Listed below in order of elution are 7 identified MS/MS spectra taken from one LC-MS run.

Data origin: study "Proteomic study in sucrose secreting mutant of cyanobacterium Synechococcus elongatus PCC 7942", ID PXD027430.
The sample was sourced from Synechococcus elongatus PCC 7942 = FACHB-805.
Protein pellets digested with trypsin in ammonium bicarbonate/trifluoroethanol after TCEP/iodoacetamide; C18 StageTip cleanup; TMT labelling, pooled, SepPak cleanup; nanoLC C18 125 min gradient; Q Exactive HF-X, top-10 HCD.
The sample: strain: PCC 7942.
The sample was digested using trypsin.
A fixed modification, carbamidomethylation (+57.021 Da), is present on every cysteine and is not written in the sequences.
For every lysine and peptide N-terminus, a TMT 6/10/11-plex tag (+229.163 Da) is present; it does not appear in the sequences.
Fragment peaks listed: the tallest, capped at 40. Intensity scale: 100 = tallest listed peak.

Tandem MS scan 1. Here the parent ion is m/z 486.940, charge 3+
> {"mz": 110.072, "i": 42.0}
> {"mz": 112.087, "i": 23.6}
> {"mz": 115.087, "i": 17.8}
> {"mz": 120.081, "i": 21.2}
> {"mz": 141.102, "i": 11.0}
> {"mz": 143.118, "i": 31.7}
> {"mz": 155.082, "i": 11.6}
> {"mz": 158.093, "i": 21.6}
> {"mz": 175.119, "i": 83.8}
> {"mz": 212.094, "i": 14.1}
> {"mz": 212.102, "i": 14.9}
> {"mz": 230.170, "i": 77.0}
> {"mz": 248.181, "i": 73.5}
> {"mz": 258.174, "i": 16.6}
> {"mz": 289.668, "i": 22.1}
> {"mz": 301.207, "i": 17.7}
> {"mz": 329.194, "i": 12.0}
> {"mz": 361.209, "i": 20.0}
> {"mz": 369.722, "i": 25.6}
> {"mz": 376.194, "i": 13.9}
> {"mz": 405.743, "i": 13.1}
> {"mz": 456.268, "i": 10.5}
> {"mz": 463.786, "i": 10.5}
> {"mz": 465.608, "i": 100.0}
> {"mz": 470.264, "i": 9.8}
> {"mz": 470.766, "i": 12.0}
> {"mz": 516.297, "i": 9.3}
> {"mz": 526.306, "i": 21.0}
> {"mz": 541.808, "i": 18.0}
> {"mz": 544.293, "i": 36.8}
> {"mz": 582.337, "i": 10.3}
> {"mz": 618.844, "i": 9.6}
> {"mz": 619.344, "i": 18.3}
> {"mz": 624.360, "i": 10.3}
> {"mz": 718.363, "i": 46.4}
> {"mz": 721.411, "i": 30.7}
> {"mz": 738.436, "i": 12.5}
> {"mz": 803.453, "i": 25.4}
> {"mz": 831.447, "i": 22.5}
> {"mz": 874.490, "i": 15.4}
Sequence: M(ox)GSSIPGVRPGR - 90%
Peaks accounted for: 465.608: p-CH4SO+++ | 175.119: y1+ | 230.170: whole tag | 544.293: b4-CH4SO+ | 721.411: y7-NH3+ | 369.722: y7++ | 112.087: imm R-NH3 | 158.093: y1-NH3+ | 361.209: y7-NH3++ | 541.808: y11++ | 738.436: y7+ | 329.194: y3+ | 624.360: y6-NH3+

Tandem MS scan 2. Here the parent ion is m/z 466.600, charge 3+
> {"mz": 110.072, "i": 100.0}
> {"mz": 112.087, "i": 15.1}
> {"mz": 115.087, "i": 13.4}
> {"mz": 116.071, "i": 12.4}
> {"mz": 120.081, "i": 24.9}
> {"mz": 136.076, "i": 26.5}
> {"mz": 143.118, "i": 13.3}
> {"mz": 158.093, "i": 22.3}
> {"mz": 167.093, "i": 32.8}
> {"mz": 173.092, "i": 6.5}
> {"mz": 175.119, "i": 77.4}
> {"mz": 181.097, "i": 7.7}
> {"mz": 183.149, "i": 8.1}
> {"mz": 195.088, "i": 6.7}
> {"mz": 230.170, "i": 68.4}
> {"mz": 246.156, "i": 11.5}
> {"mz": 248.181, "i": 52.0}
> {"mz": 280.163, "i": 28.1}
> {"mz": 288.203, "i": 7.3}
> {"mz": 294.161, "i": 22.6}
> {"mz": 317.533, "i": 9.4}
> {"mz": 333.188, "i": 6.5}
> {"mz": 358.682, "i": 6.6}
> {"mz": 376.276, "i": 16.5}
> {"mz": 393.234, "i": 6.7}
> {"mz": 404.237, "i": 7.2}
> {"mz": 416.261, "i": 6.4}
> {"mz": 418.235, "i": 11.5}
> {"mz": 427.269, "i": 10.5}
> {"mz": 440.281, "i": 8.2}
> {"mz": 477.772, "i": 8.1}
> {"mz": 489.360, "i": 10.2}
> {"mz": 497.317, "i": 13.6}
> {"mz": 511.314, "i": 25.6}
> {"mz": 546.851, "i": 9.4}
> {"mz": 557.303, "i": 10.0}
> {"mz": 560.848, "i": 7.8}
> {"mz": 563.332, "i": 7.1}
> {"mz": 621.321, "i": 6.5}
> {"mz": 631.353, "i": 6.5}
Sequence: RAYSQFLQR - 90%
Peaks accounted for: 175.119: y1+ | 230.170: whole tag | 136.076: imm Y | 120.081: imm F | 158.093: y1-NH3+ | 112.087: imm R-NH3 | 418.235: b5++ | 440.281: b2-NH3+ | 563.332: y4+ | 416.261: y3+

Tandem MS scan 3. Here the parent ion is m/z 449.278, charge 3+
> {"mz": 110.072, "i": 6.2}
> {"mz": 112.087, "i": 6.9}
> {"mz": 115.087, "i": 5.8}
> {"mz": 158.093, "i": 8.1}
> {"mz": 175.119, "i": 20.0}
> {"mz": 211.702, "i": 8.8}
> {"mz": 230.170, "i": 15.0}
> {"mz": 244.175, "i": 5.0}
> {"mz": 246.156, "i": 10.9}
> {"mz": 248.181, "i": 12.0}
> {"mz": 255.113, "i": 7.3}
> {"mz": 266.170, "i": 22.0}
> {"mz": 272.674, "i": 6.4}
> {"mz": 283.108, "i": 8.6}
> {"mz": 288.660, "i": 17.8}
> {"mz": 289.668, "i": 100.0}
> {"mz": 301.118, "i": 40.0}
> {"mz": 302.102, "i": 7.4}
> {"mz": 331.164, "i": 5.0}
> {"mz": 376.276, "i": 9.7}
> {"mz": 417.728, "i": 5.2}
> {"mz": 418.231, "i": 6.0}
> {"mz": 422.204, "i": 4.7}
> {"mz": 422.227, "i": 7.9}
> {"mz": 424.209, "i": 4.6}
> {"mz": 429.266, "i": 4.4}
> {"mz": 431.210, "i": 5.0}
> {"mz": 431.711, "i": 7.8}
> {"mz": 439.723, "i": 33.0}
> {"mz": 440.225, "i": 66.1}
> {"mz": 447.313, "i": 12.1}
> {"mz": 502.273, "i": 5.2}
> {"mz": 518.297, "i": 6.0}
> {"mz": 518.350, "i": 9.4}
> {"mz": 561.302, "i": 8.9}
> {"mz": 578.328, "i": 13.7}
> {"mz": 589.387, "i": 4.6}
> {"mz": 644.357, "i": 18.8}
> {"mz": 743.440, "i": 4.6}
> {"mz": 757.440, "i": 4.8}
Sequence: QAASGLAAAK - 90%
Peaks accounted for: 644.357: b5+ | 230.170: whole tag | 447.313: y2+ | 376.276: y1+ | 518.350: y3+ | 757.440: b6+ | 589.387: y4+ | 429.266: b2+

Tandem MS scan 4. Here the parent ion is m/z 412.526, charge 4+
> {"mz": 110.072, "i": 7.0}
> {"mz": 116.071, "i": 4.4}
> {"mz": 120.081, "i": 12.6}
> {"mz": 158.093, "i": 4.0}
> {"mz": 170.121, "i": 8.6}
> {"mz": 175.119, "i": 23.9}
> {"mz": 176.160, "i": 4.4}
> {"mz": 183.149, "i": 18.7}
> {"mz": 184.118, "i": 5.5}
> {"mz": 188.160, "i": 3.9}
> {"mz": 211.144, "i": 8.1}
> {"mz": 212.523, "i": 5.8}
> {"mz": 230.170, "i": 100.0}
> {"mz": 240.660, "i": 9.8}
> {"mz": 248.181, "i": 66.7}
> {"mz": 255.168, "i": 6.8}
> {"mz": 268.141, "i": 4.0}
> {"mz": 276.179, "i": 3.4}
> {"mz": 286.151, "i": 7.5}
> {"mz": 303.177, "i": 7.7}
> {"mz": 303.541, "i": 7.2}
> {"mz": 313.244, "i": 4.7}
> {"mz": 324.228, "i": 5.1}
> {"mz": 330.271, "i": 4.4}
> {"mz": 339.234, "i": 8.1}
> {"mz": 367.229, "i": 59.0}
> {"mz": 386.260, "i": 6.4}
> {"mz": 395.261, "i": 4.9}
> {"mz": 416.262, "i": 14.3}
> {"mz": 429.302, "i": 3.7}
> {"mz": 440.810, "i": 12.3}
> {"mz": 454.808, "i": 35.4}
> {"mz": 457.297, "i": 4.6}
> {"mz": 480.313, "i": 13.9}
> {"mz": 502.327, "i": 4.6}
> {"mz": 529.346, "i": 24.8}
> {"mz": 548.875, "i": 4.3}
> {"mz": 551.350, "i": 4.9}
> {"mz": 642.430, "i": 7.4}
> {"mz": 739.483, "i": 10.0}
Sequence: HLAKPILIQR - 99%
Peaks accounted for: 230.170: whole tag | 367.229: b1+ | 454.808: b4++ | 529.346: y4+ | 175.119: y1+ | 183.149: internal-PI-CO | 416.262: y3+ | 480.313: b2+ | 739.483: y6+ | 240.660: b2++ | 339.234: a1+ | 211.144: internal-PI | 303.177: y2+ | 286.151: y2-NH3+ | 642.430: y5+ | 303.541: b4+++ | 110.072: imm H | 184.118: b1++ | 324.228: internal-PIL | 551.350: b3+ | 548.875: y7++ | 158.093: y1-NH3+ | 429.302: internal-AK | 276.179: b3++

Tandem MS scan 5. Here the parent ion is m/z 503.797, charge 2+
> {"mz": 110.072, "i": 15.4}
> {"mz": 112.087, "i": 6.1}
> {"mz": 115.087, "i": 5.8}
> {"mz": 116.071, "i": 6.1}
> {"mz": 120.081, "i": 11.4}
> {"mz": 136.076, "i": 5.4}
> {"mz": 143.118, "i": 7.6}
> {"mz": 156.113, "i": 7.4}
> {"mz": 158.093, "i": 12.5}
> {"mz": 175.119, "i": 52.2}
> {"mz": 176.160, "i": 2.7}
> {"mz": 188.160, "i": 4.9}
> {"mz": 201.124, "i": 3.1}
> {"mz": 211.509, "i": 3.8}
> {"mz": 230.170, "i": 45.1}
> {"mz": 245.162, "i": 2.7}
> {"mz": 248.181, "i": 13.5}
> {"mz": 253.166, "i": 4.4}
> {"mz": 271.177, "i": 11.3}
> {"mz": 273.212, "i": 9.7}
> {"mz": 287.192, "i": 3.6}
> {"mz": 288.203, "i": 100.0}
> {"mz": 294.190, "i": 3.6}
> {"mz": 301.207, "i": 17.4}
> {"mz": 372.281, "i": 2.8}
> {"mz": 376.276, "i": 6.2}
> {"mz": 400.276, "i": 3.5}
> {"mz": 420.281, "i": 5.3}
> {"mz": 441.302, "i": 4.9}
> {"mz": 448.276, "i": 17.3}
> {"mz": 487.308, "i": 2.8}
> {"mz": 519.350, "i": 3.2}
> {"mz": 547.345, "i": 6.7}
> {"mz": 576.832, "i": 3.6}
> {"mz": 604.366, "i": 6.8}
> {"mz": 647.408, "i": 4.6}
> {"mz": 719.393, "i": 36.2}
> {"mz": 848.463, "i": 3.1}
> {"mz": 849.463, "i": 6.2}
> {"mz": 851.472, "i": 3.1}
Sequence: AFVGDIR - 99%
Peaks accounted for: 288.203: y2+ | 175.119: y1+ | 230.170: whole tag | 719.393: b5+ | 301.207: b1+ | 448.276: b2+ | 158.093: y1-NH3+ | 120.081: imm F | 271.177: y2-NH3+ | 273.212: a1+ | 604.366: b4+ | 547.345: b3+ | 112.087: imm R-NH3 | 420.281: a2+ | 519.350: a3+

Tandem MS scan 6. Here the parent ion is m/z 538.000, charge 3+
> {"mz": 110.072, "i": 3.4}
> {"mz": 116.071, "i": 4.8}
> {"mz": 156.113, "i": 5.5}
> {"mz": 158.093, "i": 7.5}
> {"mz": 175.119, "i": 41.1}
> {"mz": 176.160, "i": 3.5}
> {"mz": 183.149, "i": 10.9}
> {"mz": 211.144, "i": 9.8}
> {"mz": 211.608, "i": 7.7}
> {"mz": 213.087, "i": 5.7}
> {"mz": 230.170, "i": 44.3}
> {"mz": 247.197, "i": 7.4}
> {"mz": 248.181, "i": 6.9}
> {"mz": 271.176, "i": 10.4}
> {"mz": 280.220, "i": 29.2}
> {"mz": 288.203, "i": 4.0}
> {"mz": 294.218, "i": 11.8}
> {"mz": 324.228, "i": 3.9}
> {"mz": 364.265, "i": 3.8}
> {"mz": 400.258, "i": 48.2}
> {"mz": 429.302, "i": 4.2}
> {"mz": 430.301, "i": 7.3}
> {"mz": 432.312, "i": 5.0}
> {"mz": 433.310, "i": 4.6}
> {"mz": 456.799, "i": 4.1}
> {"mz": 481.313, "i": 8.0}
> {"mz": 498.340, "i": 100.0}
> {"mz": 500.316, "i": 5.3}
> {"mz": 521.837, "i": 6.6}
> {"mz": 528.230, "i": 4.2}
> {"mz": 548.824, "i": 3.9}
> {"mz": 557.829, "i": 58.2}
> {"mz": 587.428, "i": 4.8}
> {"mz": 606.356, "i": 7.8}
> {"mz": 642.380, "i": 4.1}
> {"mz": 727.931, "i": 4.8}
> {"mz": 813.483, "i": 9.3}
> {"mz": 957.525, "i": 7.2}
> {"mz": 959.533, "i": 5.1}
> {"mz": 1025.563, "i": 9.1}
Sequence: KPDLSDPILR - 99%
Peaks accounted for: 498.340: y4+ | 557.829: b6++ | 400.258: b3++ | 230.170: whole tag | 175.119: y1+ | 294.218: b1++ | 183.149: internal-PI-CO | 271.176: y2-NH3+ | 211.144: internal-PI | 813.483: y7+ | 1025.563: y9+ | 481.313: y4-NH3+ | 606.356: b7++ | 158.093: y1-NH3+ | 213.087: internal-PD | 500.316: b5++ | 587.428: b1+ | 528.230: internal-PDLSD | 456.799: b4++ | 288.203: y2+ | 324.228: internal-PIL | 548.824: b6-H2O++

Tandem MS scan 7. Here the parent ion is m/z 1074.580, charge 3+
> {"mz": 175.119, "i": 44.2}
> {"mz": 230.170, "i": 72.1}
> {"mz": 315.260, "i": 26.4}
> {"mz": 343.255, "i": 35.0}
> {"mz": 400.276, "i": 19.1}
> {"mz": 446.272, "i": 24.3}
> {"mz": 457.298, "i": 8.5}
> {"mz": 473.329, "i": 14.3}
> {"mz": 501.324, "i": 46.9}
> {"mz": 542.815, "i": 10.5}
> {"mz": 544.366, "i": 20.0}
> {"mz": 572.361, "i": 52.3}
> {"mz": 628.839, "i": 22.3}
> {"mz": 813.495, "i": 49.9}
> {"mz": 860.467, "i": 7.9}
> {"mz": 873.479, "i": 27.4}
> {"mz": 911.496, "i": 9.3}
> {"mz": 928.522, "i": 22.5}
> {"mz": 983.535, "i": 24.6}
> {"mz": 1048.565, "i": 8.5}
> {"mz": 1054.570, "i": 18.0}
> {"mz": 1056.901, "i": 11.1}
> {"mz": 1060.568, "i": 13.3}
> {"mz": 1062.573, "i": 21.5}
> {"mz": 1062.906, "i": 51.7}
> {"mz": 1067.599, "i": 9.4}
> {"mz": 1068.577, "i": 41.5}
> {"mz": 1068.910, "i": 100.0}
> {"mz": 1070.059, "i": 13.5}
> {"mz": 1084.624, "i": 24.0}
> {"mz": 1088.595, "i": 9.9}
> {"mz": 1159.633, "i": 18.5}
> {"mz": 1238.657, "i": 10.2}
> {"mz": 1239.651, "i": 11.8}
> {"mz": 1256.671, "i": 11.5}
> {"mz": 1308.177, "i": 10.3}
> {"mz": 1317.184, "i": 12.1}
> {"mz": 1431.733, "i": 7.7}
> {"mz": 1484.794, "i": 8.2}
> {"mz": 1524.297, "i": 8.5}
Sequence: LGTAPFSNAAPVELRPDGDRDQVQAVIR - 90%
Peaks accounted for: 1068.910: p-NH3+++ | 230.170: whole tag | 572.361: b4+ | 813.495: y7+ | 501.324: b3+ | 175.119: y1+ | 1068.577: p-H2O+++ | 343.255: b1+ | 315.260: a1+ | 983.535: b17++ | 1084.624: y9+ | 928.522: y8+ | 628.839: y11++ | 544.366: a4+ | 400.276: b2+ | 1159.633: b10+ | 473.329: a3+ | 1317.184: y24-NH3++ | 1239.651: b11-NH3+ | 542.815: y9++ | 1088.595: b9+ | 1067.599: y9-NH3+ | 911.496: y8-NH3+ | 1524.297: b27++ | 1484.794: b13+ | 860.467: y15-H2O++ | 1431.733: y27-NH3++